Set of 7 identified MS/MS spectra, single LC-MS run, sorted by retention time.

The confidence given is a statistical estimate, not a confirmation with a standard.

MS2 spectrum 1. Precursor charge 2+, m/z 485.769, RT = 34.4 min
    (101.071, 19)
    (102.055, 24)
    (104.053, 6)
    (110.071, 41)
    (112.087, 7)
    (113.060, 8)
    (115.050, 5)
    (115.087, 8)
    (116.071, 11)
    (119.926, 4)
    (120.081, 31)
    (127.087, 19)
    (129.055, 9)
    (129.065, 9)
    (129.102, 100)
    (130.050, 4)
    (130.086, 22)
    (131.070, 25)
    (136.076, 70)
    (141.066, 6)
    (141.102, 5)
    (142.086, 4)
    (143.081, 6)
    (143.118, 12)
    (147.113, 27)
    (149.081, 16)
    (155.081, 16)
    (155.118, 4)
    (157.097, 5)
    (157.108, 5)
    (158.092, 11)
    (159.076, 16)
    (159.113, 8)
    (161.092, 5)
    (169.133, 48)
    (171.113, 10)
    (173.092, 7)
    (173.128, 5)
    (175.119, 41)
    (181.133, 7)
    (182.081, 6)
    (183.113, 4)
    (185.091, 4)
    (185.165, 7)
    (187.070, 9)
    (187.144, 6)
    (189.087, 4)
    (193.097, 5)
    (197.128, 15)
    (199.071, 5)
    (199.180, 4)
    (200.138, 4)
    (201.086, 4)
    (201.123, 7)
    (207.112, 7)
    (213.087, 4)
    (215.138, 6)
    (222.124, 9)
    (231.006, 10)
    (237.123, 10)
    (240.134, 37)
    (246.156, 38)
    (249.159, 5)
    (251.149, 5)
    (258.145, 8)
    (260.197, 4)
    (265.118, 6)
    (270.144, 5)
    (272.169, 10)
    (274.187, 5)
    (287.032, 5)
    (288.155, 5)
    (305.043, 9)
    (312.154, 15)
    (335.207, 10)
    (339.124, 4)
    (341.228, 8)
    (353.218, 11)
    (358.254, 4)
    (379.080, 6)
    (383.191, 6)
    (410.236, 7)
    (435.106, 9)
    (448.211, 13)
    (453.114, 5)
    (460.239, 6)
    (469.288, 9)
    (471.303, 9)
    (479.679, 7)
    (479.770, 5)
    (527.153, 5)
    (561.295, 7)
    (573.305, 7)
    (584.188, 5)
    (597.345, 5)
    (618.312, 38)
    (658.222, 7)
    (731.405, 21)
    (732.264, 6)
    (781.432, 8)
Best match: [Gln->pyro-Glu]-QKIGLSDAR (confidence 99%)
Peaks accounted for:
- 101.07: Q immonium
- 112.09: R-NH3 immonium
- 157.11: y1-H2O
- 158.09: y1-NH3
- 175.12: y1
- 222.12: b2-H2O
- 240.13: b2
- 246.16: y2
- 258.15: int(GLS)
- 335.21: b3-H2O
- 353.22: b3
- 410.24: b4
- 448.21: y4
- 561.30: y5
- 731.41: y7

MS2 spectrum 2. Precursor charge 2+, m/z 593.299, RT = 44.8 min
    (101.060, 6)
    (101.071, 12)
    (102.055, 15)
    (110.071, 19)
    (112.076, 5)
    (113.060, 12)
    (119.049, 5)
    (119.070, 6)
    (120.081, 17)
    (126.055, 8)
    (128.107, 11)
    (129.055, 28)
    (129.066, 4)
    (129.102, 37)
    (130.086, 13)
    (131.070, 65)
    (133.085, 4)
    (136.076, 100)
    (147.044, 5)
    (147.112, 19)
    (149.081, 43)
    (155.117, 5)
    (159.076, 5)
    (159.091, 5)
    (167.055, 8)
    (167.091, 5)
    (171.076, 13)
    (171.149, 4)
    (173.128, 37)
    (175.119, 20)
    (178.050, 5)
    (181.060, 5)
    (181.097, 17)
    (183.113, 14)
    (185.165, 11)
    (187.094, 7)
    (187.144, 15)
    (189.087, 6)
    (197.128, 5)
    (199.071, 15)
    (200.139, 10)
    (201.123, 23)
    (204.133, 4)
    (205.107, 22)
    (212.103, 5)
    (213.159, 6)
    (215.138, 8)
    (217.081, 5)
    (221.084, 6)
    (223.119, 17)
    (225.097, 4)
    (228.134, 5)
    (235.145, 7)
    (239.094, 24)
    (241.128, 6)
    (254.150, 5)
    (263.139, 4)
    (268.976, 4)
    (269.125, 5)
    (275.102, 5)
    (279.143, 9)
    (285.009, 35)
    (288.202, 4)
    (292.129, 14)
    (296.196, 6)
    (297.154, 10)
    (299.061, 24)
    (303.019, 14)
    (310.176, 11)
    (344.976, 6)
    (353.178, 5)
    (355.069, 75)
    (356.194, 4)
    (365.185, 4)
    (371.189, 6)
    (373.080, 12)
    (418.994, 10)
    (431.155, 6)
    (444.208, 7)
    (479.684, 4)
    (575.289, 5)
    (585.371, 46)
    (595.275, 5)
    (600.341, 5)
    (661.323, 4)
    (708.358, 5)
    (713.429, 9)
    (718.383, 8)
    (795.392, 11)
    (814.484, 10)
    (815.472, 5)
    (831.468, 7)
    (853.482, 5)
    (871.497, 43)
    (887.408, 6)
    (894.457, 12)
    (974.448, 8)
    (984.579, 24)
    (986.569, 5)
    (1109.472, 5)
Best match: YQVSLTESMK (confidence 90%)
Peaks accounted for:
- 101.07: Q immonium
- 102.06: E immonium
- 129.10: y1-H2O
- 130.09: y1-NH3
- 136.08: Y immonium
- 147.11: y1
- 275.10: b2-NH3
- 292.13: b2
- 365.19: y3
- 595.28: y5
- 708.36: y6
- 795.39: y7
- 894.46: y8

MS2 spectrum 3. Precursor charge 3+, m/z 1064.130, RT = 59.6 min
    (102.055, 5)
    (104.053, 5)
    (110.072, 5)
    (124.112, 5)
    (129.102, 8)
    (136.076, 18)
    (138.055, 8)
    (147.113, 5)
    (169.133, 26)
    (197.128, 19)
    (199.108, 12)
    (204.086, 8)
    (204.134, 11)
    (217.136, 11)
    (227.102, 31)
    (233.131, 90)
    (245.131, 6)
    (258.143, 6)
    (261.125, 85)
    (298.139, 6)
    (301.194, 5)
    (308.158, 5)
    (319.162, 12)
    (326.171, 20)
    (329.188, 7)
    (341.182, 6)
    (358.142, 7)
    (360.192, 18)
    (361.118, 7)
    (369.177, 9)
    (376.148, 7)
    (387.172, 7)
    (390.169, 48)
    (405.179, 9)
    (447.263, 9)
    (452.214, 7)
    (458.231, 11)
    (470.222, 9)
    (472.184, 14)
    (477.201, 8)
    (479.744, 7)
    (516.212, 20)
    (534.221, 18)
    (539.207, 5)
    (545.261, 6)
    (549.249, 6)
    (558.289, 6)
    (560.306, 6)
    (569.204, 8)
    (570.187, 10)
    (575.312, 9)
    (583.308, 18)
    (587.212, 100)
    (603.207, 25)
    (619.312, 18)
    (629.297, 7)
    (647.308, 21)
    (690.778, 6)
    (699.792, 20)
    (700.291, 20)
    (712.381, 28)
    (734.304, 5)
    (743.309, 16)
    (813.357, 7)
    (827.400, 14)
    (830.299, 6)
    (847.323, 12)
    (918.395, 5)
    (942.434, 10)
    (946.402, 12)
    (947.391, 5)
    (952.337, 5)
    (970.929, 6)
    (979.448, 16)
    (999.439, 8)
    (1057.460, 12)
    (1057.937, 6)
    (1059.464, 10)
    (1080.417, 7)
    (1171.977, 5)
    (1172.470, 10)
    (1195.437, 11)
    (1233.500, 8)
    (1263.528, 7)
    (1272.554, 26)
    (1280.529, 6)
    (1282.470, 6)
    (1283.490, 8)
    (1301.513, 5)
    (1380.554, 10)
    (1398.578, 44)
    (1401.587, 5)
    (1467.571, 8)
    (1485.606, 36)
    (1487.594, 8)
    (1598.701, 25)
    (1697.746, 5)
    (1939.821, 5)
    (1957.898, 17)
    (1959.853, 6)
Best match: M[Oxidation]LESGLPEMNDPYVLSPEDDDDHQKDGK (confidence 99%)
Peaks accounted for:
- 102.06: E immonium
- 104.05: M immonium
- 110.07: H immonium
- 129.10: y1-H2O
- 136.08: Y immonium
- 147.11: y1
- 197.13: b2-CH4SO
- 199.11: int(PE-CO)
- 204.13: y2
- 227.10: int(PE)
- 233.13: a2
- 258.14: int(SGL)
- 261.13: b2
- 319.16: y3
- 326.17: b3-CH4SO
- 358.14: int(PEM)
- 360.19: int(PYV)
- 361.12: int(MND)
- 376.15: int(DPY)
- 390.17: b3
- 447.26: y4
- 470.22: b5-CH4SO
- 472.18: int(PEMN)
- 477.20: b4
- 516.21: b5-H2O
- 534.22: b5
- 558.29: y5-NH3
- 560.31: int(PYVLS)
- 575.31: y5
- 583.31: b6-CH4SO
- 587.21: int(PEMND)
- 619.31: a6
- 629.30: b6-H2O
- 647.31: b6
- 690.78: y12-H2O^2
- 699.79: y12^2
- 700.29: y12^2 iso1
- 712.38: y6
- 734.30: y13-H2O^2
- 743.31: y13^2
- 827.40: y7
- 942.43: y8
- 970.93: y17-NH3^2
- 979.45: y17^2
- 1057.46: y9
- 1172.47: y10
- 1233.50: b11
- 1263.53: y22-H2O^2
- 1272.55: y22^2
- 1283.49: y11-H2O
- 1301.51: y11
- 1380.55: y12-H2O
- 1398.58: y12
- 1467.57: y13-H2O
- 1485.61: y13
- 1598.70: y14
- 1697.75: y15
- 1957.90: y17

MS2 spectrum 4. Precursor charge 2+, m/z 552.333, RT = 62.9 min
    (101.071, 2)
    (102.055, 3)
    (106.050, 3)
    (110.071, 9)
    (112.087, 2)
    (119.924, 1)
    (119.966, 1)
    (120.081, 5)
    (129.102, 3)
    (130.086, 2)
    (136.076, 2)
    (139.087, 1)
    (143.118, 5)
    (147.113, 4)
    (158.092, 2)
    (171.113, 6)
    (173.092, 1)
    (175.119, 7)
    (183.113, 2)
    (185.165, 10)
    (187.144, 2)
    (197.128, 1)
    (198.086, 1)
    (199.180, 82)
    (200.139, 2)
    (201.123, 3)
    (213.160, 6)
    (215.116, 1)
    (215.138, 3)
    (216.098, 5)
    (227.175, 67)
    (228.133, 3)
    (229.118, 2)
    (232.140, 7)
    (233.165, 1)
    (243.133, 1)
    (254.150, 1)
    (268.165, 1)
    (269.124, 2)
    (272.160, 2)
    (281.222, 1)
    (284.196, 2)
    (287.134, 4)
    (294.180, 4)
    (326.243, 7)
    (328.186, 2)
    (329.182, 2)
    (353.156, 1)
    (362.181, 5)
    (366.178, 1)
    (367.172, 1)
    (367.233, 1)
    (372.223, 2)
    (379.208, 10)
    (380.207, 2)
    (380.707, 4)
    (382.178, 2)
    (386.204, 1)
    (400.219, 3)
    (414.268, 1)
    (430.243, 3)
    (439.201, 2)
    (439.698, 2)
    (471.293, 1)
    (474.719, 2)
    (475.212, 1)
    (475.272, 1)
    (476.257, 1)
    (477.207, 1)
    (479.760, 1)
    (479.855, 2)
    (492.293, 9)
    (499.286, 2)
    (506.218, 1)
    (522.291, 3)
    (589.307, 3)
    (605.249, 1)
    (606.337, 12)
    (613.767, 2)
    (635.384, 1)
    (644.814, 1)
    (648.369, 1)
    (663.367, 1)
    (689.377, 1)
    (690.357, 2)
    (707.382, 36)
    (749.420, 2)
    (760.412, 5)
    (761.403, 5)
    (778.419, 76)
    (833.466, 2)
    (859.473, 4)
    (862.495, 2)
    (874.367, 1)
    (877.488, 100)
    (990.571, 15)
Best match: ILVATNLFGR (confidence 99%)
Peaks accounted for:
- 112.09: R-NH3 immonium
- 120.08: F immonium
- 143.12: int(VA-CO)
- 158.09: y1-NH3
- 171.11: int(VA)
- 173.09: int(AT)
- 175.12: y1
- 185.17: int(LV-CO)
- 198.09: int(TN-H2O)
- 199.18: a2
- 200.14: int(NL-CO)
- 213.16: int(LV)
- 215.12: y2-NH3
- 216.10: int(TN)
- 227.18: b2
- 228.13: int(NL)
- 232.14: y2
- 254.15: int(VAT-H2O)
- 269.12: int(ATN-H2O)
- 272.16: int(VAT)
- 284.20: int(LVA)
- 287.13: int(ATN)
- 326.24: b3
- 329.18: int(TNL)
- 362.18: y3-NH3
- 379.21: y3
- 380.71: y7-H2O^2
- 386.20: int(VATN)
- 400.22: int(ATNL)
- 430.24: y8-H2O^2
- 492.29: y4
- 589.31: y5-NH3
- 606.34: y5
- 689.38: y6-H2O
- 690.36: y6-NH3
- 707.38: y6
- 760.41: y7-H2O
- 778.42: y7
- 859.47: y8-H2O
- 877.49: y8
- 990.57: y9

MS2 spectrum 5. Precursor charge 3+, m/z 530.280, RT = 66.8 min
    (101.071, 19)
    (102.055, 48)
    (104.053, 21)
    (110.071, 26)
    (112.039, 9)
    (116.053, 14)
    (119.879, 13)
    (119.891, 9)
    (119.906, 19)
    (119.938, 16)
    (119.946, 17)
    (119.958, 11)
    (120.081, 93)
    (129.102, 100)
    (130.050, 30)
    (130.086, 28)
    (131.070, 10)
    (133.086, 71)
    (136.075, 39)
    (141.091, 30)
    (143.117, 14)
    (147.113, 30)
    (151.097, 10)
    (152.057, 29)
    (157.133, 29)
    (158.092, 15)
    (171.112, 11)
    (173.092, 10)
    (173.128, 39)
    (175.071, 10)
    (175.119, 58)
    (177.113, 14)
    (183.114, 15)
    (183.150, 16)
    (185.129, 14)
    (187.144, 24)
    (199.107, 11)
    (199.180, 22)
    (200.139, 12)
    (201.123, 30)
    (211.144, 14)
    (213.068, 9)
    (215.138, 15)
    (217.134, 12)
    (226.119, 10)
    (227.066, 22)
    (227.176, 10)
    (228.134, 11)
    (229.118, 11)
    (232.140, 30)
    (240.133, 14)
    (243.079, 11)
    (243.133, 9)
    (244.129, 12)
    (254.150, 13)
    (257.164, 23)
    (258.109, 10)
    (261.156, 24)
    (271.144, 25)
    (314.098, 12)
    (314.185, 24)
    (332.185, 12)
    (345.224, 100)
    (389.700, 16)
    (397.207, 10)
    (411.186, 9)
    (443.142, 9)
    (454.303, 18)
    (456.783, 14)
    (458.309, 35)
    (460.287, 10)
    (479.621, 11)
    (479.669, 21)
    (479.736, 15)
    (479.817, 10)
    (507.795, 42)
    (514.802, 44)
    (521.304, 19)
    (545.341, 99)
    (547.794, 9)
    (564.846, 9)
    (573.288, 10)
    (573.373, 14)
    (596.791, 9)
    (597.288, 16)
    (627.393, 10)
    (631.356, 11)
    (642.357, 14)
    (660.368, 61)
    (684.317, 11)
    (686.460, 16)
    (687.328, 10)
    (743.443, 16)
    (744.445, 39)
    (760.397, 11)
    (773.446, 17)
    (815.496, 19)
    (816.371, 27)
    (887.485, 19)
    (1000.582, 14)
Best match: [Acetyl]-SDSEKLNLDSIIGR (confidence 99%)
Peaks accounted for:
- 102.06: a1
- 130.05: b1
- 158.09: y1-NH3
- 175.12: y1
- 227.07: b2-H2O
- 232.14: y2
- 314.10: b3-H2O
- 345.22: y3
- 443.14: b4-H2O
- 458.31: y4
- 545.34: y5
- 564.85: y10^2
- 642.36: y6-H2O
- 660.37: y6
- 684.32: b6-H2O
- 773.45: y7
- 816.37: b7
- 887.49: y8
- 1000.58: y9

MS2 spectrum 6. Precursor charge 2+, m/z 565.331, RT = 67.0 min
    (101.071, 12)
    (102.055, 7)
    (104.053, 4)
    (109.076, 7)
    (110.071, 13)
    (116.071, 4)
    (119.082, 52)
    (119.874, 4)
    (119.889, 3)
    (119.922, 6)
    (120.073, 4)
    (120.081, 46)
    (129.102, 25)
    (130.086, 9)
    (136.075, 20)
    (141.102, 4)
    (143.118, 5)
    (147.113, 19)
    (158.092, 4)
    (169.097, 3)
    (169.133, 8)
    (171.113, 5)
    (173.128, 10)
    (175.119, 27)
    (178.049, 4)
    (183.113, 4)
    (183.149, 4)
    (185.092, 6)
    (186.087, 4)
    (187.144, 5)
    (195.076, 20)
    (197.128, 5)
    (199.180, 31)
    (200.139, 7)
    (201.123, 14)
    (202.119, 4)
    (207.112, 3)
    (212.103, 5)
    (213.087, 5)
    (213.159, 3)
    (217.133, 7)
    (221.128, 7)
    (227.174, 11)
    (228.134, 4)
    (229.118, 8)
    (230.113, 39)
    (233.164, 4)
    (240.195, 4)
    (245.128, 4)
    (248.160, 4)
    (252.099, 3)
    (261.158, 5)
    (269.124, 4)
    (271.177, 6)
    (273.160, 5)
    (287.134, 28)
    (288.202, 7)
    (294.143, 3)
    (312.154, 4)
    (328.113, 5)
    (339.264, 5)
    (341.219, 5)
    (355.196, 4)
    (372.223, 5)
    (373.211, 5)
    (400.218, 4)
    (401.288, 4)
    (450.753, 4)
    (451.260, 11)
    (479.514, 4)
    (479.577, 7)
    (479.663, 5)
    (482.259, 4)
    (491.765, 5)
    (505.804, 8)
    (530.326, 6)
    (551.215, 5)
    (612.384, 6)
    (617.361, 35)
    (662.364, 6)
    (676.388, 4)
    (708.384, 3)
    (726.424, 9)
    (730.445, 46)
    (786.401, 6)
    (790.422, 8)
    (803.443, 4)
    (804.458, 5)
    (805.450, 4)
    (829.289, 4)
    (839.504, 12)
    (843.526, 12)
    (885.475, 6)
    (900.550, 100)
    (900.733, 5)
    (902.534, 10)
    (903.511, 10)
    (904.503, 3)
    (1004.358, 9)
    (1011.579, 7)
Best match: TQGLLSEILR (confidence 99%)
Peaks accounted for:
- 101.07: Q immonium
- 102.06: E immonium
- 158.09: y1-NH3
- 175.12: y1
- 202.12: a2
- 212.10: b2-H2O
- 213.09: b2-NH3
- 230.11: b2
- 269.12: b3-H2O
- 271.18: y2-NH3
- 287.13: b3
- 288.20: y2
- 372.22: a4
- 400.22: b4
- 401.29: y3
- 505.80: y9-H2O^2
- 530.33: y4
- 617.36: y5
- 730.45: y6
- 843.53: y7
- 900.55: y8
- 1011.58: y9-NH3

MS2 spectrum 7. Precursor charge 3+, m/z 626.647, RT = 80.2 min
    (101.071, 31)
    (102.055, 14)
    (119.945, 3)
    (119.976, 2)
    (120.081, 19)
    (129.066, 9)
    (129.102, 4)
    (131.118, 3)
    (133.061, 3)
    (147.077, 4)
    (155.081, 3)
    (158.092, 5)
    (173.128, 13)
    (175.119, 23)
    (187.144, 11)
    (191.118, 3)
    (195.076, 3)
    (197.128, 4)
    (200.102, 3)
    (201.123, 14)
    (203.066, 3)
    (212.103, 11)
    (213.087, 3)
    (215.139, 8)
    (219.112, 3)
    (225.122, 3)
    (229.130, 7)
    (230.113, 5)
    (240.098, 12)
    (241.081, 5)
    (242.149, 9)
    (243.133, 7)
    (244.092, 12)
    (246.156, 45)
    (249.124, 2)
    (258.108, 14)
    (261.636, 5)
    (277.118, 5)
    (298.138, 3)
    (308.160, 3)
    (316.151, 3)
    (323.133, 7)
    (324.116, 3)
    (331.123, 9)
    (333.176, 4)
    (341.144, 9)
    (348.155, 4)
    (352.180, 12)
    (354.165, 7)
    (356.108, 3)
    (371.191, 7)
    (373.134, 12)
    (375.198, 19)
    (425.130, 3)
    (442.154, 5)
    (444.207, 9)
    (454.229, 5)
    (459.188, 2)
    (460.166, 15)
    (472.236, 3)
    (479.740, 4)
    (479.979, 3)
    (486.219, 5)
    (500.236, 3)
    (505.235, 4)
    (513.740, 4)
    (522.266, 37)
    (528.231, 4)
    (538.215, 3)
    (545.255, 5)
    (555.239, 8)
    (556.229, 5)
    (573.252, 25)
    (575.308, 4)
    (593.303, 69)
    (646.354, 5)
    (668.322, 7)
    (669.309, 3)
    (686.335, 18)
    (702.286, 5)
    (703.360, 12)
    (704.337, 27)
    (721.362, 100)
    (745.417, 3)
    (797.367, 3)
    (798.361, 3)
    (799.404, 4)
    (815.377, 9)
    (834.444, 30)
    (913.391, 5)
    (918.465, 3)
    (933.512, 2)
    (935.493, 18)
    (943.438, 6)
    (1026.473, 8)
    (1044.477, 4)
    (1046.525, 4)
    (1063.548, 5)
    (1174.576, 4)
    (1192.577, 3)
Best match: QLEEVSLETRAQAM[Oxidation]EK (confidence 90%)
Peaks accounted for:
- 101.07: a1
- 102.06: E immonium
- 129.10: y1-H2O
- 212.10: y3^2
- 225.12: b2-NH3
- 242.15: b2
- 354.17: b3-NH3
- 371.19: b3
- 472.24: a4
- 500.24: b4
- 593.30: b10^2
- 668.32: b6-H2O
- 669.31: b6-NH3
- 686.34: b6
- 799.40: b7
- 1174.58: y10-H2O
- 1192.58: y10

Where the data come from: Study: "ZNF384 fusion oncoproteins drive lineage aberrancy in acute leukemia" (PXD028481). The biological material was derived from Homo sapiens. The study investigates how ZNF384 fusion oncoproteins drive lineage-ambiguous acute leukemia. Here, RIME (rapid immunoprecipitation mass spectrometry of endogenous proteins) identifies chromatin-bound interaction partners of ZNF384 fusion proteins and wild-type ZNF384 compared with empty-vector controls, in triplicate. Enzyme: trypsin. The measurements used Q Exactive as the mass spectrometer and HCD for fragmentation.